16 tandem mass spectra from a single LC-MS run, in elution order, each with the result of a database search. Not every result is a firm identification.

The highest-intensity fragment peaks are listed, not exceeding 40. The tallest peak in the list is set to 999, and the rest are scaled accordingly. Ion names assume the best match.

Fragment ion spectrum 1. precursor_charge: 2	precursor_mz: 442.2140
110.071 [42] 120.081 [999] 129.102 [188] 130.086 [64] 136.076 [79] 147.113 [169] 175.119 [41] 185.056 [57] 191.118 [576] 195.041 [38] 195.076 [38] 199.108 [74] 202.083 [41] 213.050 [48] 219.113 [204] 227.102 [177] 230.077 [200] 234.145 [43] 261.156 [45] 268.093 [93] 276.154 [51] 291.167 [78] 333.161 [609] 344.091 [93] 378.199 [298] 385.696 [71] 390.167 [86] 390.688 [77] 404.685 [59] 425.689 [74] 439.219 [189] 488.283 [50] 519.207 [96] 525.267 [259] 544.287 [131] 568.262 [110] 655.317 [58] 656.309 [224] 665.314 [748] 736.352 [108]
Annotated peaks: 147.113 is y1 +K, 276.154 is y2 +E, 439.219 is y3 +Y, 568.262 is y4 +E, 665.314 is y5 +P, 333.161 is y5 2+, 736.352 is y6 +A, 219.113 is b2 +FA, 129.102 is y1-H2O, 130.086 is y1-NH3, 191.118 is a2, 199.108 is internal PE-CO, 227.102 is internal PE, 390.167 is internal PEY, 519.207 is internal PEYE, 120.081 is Imm-F, 136.076 is Imm-Y
Ranking:
1) FAPEYEK [very strong]

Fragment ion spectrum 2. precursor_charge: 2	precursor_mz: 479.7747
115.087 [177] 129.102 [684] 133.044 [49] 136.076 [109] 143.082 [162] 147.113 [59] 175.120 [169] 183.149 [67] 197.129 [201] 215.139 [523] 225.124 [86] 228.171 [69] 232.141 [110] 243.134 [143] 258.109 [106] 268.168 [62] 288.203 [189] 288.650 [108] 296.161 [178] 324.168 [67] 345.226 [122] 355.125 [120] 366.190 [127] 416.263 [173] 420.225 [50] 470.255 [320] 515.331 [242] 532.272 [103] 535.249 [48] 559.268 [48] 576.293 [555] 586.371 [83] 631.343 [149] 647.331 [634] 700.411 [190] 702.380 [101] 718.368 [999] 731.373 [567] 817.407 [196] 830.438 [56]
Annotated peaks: 147.113 is y1 +K, 420.225 is y3 +WS, 535.249 is y4 +D, 731.373 is y6 +PV, 366.190 is y6 2+, 830.438 is y7 +V, 228.171 is b2 +KV, 129.102 is y1-H2O
Ranking:
1) KVPVDWSK [moderate]

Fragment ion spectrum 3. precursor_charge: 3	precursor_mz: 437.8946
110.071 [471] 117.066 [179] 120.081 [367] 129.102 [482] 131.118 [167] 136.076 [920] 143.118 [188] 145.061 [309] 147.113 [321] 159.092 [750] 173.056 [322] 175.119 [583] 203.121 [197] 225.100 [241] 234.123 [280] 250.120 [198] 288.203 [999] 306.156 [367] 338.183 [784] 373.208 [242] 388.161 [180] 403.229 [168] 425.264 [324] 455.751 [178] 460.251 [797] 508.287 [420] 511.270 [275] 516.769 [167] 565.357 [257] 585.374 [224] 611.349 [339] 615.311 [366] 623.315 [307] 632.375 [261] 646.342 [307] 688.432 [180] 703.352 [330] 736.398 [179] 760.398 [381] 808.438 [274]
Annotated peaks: 175.119 is y1 +R, 288.203 is y2 +L, 425.264 is y3 +H, 611.349 is y4 +W, 455.751 is y7 2+ +GEI, 145.061 is b2 +SG, 511.270 is y8-NH3 2+, 117.066 is a2, 110.071 is Imm-H, 159.092 is Imm-W
Ranking:
1) SGQQGEIWHLR isolated at M+1 [very strong]

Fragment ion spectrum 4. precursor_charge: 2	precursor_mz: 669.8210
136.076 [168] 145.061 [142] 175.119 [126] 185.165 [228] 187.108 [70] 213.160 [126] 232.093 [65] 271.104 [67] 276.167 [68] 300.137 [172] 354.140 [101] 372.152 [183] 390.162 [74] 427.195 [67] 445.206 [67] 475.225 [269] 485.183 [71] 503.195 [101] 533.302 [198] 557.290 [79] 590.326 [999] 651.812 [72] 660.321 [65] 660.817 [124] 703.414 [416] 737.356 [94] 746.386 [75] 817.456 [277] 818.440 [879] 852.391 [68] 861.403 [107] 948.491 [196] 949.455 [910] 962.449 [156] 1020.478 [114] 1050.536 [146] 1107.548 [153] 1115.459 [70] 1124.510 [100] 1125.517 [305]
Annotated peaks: 175.119 is y1 +R, 276.167 is y2 +T, 533.302 is y5 +GSL, 590.326 is y6 +G, 703.414 is y7 +L, 818.440 is y8 +N(deam), 1050.536 is y10 +TM, 1107.548 is y11 +G, 145.061 is b2 +SG, 232.093 is b3 +S, 390.162 is b5 +GT, 271.104 is b4-H2O, 372.152 is b5-H2O, 503.195 is b6-H2O, 660.817 is precursor-H2O 2+
Ranking:
1) SGSGTMN(deam)LGGSLTR [very strong]

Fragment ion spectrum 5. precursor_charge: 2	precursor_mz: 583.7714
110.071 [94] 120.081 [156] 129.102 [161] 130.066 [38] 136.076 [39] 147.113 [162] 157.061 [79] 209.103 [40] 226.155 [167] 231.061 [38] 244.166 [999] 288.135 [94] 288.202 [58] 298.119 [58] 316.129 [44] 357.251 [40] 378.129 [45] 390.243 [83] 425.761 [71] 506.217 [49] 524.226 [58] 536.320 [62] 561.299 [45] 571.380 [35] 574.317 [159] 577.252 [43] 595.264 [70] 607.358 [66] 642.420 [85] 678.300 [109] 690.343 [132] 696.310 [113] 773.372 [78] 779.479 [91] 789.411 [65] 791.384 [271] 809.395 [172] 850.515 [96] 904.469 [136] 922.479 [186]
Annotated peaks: 288.202 is y2 +IR, 561.299 is y5 +TGD, 690.343 is y6 +E, 789.411 is y7 +V, 231.061 is b2 +DD, 378.129 is b3 +F, 120.081 is Imm-F
Ranking:
1) DDFVETGDIR [strong]

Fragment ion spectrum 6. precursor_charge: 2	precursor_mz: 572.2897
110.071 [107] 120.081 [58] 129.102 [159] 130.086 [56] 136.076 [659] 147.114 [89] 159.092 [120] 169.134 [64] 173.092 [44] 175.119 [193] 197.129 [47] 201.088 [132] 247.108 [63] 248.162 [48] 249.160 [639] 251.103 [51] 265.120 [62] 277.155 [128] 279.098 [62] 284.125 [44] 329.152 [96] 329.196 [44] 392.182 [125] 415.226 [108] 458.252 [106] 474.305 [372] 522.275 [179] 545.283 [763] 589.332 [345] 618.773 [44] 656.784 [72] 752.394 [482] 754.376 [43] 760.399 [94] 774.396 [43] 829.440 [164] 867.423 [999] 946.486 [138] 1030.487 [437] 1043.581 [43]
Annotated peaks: 175.119 is y1 +R, 474.305 is y4 +SVI, 589.332 is y5 +N(deam), 752.394 is y6 +Y, 867.423 is y7 +D, 1030.487 is y8 +Y, 277.155 is b2 +IY, 392.182 is b3 +D, 249.160 is a2, 251.103 is internal YD-CO, 279.098 is internal YD, 136.076 is Imm-Y
Ranking:
1) IYDYN(deam)SVIR [very strong]

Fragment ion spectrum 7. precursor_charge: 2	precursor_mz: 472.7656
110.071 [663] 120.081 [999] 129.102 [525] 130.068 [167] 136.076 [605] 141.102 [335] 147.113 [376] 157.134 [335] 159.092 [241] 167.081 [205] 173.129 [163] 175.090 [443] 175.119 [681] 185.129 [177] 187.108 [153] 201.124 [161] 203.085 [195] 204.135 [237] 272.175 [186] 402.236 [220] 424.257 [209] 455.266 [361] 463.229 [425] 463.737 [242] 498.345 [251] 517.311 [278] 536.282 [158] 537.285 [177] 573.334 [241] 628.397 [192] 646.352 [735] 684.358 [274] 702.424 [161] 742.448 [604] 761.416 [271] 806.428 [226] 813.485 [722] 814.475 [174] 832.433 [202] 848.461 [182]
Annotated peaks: 147.113 is y1 +K, 402.236 is y4 +TGP, 628.397 is y6 +LL, 742.448 is y7 +N, 813.485 is y8 +A, 203.085 is b2 +MA, 129.102 is y1-H2O, 175.090 is a2
Ranking:
1) MANLLTGPK [very strong]

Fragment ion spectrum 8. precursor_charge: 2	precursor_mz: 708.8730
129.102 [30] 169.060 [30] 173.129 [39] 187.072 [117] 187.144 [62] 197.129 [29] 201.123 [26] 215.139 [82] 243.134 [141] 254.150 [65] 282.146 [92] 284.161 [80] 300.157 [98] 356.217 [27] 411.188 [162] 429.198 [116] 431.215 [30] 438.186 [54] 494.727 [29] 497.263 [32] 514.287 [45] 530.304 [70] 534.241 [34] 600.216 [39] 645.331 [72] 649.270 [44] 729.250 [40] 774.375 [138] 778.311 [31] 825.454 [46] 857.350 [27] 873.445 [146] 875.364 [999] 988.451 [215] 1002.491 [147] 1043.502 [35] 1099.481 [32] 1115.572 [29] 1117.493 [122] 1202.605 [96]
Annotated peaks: 530.304 is y4, 645.331 is y5 +N(deam), 774.375 is y6 +E, 873.445 is y7 +V, 1002.491 is y8 +E, 1115.572 is y9 +L, 1202.605 is y10 +S, 215.139 is b2 +IT, 197.129 is b2-H2O, 284.161 is b3-H2O, 187.144 is a2, 431.215 is internal TSLE
Ranking:
1) ITSLEVEN(deam)QNLR [strong]

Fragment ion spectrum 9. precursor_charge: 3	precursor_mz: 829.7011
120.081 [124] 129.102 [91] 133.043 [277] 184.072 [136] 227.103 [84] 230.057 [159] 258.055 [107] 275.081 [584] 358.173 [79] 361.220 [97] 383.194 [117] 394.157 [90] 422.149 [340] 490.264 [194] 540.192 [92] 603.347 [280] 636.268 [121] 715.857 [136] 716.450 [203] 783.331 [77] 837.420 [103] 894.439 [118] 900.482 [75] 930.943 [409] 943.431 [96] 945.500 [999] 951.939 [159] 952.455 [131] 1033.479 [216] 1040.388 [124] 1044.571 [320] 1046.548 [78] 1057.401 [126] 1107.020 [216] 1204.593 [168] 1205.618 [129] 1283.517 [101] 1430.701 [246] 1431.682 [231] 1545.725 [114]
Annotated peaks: 361.220 is y3 +VSR, 490.264 is y4 +E, 603.347 is y5 +L, 945.500 is y8 +N(deam)NL, 1044.571 is y9 +V, 1204.593 is y10 +C(cam), 1430.701 is y12 +PE, 715.857 is y12 2+, 1545.725 is y13 +D, 837.420 is y14 2+ +K, 894.439 is y15 2+ +N, 951.939 is y16 2+ +D, 1033.479 is y17 2+ +Y, 1107.020 is y18 2+ +F, 275.081 is b2 +C(cam)N, 422.149 is b3 +F, 1057.401 is b8, 1283.517 is b10 +PE, 943.431 is y16-NH3 2+, 258.055 is b2-NH3, 1040.388 is b8-NH3, 133.043 is a1, 394.157 is a3, 227.103 is internal PE, 358.173 is internal DNK, 120.081 is Imm-F
Ranking:
1) C(cam)NFYDNKDPEC(cam)VN(deam)NLLEVSR [weak]
2) C(cam)NFYDNKDPEC(cam)VNN(deam)LLEVSR [weak]

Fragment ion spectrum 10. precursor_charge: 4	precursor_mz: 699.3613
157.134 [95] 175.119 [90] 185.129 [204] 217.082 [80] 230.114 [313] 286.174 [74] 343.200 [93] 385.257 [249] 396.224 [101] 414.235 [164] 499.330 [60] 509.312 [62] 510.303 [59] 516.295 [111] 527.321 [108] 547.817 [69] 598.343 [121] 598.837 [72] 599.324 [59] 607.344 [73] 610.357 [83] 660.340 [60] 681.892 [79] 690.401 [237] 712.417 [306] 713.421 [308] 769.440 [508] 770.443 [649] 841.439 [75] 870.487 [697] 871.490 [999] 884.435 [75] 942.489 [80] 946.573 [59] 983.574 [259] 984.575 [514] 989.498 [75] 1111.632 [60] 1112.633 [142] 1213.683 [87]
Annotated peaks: 175.119 is y1 +R, 884.435 is y16 2+, 989.498 is y18 2+ +PL, 217.082 is b2 +SE, 660.340 is y12-NH3 2+
Ranking:
1) SEVQIPYPLSETNQVQSGIAFHHGR [very weak]

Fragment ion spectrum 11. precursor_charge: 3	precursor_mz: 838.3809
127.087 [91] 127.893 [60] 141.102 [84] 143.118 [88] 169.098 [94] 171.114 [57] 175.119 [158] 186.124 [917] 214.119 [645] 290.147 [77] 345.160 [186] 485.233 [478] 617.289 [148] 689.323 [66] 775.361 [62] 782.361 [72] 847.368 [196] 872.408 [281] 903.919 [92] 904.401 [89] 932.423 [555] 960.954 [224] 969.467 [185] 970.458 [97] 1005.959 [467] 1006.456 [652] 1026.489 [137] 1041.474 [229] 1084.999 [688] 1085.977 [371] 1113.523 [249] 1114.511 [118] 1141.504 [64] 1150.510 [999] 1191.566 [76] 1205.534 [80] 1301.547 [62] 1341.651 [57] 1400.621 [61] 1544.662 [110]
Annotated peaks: 175.119 is y1 +R, 290.147 is y2 +D, 617.289 is y5 +PTE, 775.361 is y7 +SA, 872.408 is y8 +P, 969.467 is y9 +P, 485.233 is y9 2+, 1026.489 is y10 +G, 1113.523 is y11 +S, 847.368 is y16 2+, 903.919 is y17 2+ +L, 932.423 is y18 2+ +G, 1005.959 is y19 2+ +F, 1041.474 is y20 2+ +A, 1084.999 is y21 2+ +S, 1150.510 is y22 2+ +M, 214.119 is b2 +NV, 345.160 is b3 +M, 1301.547 is b12, 1400.621 is b13 +V, 1544.662 is b15 +SG, 1141.504 is y22-H2O 2+, 186.124 is a2, 141.102 is internal AP-CO, 143.118 is internal GL-CO, 169.098 is internal AP, 171.114 is internal GL, 1006.456 is y19 2+ M+1
Ranking:
1) NVMSAFGLTDDQVSGPPSAPTEDR + a sodium ion in place of a proton (+21.982 Da) (site open) [strong]

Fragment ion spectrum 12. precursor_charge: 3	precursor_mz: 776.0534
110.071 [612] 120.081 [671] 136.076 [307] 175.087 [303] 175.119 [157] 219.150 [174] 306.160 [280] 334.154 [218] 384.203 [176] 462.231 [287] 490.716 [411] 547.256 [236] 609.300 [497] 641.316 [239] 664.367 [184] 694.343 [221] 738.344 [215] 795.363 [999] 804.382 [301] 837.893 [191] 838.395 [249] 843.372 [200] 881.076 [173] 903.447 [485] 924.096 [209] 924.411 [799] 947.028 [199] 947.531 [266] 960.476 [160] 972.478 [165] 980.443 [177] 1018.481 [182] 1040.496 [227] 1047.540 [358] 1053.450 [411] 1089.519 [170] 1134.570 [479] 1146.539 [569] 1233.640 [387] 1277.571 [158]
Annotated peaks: 1047.540 is y9, 1134.570 is y10 +S, 1233.640 is y11 +V, 1040.496 is y18 2+, 384.203 is b3 +FVH, 843.372 is b7, 490.716 is b8 2+ +H, 547.256 is b9 2+ +L, 219.150 is a2, 110.071 is Imm-H, 120.081 is Imm-F
Ranking:
1) FVHSEN(deam)QHLVSPEALDFLDK [moderate]
2) FVHSENQ(deam)HLVSPEALDFLDK [very weak]

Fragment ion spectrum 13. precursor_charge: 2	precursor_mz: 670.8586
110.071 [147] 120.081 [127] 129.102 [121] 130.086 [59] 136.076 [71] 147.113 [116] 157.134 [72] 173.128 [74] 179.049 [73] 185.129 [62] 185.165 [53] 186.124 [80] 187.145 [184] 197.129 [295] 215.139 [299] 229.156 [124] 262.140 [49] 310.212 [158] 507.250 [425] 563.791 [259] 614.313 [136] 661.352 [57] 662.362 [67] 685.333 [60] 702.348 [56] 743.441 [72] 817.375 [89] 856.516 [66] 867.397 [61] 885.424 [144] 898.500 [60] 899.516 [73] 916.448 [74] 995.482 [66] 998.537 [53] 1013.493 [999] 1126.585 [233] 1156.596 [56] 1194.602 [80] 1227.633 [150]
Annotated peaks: 147.113 is y1 +K, 262.140 is y2 +D, 817.375 is y7, 916.448 is y8 +V, 1013.493 is y9 +P, 507.250 is y9 2+, 1126.585 is y10 +L, 563.791 is y10 2+, 1227.633 is y11 +T, 614.313 is y11 2+, 215.139 is b2 +IT, 661.352 is b6, 1194.602 is b11, 129.102 is y1-H2O, 130.086 is y1-NH3, 662.362 is y6-H2O, 995.482 is y9-H2O, 197.129 is b2-H2O, 310.212 is b3-H2O, 187.145 is a2, 120.081 is Imm-F
Ranking:
1) ITLPVDFVTADK plus a sodium ion in place of a proton (+21.982 Da), site not determined [strong]

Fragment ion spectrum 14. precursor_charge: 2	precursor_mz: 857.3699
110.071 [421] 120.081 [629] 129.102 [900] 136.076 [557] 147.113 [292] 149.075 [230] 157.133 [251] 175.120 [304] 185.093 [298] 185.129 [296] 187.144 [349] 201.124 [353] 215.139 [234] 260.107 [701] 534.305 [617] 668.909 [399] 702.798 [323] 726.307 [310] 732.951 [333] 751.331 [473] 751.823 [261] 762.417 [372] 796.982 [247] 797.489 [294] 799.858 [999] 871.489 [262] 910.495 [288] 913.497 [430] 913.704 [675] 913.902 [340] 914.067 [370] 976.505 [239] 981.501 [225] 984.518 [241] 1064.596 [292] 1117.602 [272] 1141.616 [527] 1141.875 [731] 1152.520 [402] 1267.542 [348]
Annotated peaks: 147.113 is y1 +K, 1152.520 is y9, 1267.542 is y10 +N(deam), 702.798 is y11 2+ +H, 751.331 is y12 2+ +P, 799.858 is y13 2+ +P, 129.102 is y1-H2O, 185.093 is a2, 110.071 is Imm-H, 120.081 is Imm-F
Ranking:
1) DPPHN(deam)NFFFFDGMK [strong]

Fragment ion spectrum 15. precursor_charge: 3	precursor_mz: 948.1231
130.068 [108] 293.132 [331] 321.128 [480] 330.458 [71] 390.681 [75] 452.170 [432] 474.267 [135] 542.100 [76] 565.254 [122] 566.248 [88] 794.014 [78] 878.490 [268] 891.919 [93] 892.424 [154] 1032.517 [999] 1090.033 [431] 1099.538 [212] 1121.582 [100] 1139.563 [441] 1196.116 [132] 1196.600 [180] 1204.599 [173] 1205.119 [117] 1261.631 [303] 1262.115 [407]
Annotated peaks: 474.267 is y4, 891.919 is y17 2+, 1032.517 is y20 2+ +PAI, 1090.033 is y21 2+ +D, 1139.563 is y22 2+ +V, 1196.116 is y23 2+ +I, 1261.631 is y24 2+ +M, 321.128 is b2 +(+26)-YM, 452.170 is b3 +M, 565.254 is b4 +I, 293.132 is a2, 892.424 is y17 2+ M+1
Ranking:
1) (+26)-YMMIVDPAISSAGPAGSYRPYDEGLR [weak]

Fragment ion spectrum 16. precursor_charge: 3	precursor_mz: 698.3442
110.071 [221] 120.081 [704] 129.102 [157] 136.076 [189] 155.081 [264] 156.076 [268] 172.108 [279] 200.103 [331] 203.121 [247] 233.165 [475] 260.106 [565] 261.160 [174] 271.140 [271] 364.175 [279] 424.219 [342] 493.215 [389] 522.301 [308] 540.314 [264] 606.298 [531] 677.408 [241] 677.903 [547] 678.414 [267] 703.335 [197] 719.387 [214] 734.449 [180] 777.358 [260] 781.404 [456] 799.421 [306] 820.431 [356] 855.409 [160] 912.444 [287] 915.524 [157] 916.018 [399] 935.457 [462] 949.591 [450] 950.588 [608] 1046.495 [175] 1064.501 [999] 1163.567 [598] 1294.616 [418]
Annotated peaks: 156.076 is y1 +H, 364.175 is y3 +HA, 493.215 is y4 +E, 606.298 is y5 +I, 719.387 is y6 +L, 820.431 is y7 +T, 935.457 is y8 +D, 1064.501 is y9 +E, 1163.567 is y10 +V, 1294.616 is y11 +M, 777.358 is y13 2+ +MQ, 855.409 is y15 2+ +GV, 200.103 is b2 +QA, 271.140 is b3 +A, 540.314 is b6 +LGV, 799.421 is b8 +MQ, 1046.495 is y9-H2O, 424.219 is b5-NH3, 522.301 is b6-H2O, 781.404 is b8-H2O, 912.444 is b9-H2O, 172.108 is a2, 260.106 is internal MQ, 110.071 is Imm-H
Ranking:
1) QAALGVMQMVEDTLIEHAH [very strong]

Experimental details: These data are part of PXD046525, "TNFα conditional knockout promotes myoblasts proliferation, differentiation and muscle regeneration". Organism of origin: Mus musculus. The study asks how loss of TNFα in muscle affects myoblast differentiation and which proteins in the TNFα pathway change. Primary myoblasts from floxed control and TNFα conditional knockout mice were differentiated for 2 days, and their nuclear and cytoplasmic proteins were profiled separately. Recorded for this sample: material: primary myoblasts; genotype: floxed control (Tnf flox); time: 2 days differentiation; extract: cytoplasmic protein fraction. Peptides were generated by digestion with trypsin. Note that the data were acquired on Orbitrap Exploris 480 with HCD fragmentation.